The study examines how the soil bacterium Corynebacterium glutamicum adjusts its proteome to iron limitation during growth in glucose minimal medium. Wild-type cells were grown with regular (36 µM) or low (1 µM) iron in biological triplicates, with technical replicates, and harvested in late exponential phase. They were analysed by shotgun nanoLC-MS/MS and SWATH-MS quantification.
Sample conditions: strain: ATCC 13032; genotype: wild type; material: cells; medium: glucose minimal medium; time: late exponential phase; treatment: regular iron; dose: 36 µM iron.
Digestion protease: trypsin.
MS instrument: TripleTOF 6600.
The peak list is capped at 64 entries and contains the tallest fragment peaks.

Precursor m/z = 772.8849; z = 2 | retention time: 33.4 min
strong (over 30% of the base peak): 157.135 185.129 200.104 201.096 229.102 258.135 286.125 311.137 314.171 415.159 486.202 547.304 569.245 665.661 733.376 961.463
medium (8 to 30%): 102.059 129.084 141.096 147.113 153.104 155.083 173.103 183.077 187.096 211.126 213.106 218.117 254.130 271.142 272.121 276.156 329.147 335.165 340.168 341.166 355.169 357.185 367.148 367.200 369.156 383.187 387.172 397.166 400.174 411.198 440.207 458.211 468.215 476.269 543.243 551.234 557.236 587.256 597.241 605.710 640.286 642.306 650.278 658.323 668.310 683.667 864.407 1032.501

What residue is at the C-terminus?
Lysine (K).

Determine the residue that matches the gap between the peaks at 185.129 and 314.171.
A residue mass of 129.043, that of glutamate (E), matches the observed gap of 129.042.

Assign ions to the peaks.
147.113,y1
276.156,y2
476.269,y4
547.304,y5
733.376,y7
864.407,y8
961.463,y9
1032.501,y10
185.129,b2
314.171,b3
367.200,b4-H2O
157.135,a2
271.142,int AQA
272.121,int AEA
311.137,int EAQ-H2O
329.147,int EAQ
486.202,int PMGEA

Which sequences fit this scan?
- LAEAQAPMGEATVEK [high, 99%]

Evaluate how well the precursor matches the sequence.
theoretical_mz=772.8849; error=0.0 ppm.

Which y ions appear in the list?
y1, y2, y4, y5, y7, y8, y9 and y10.

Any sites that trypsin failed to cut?
No missed sites.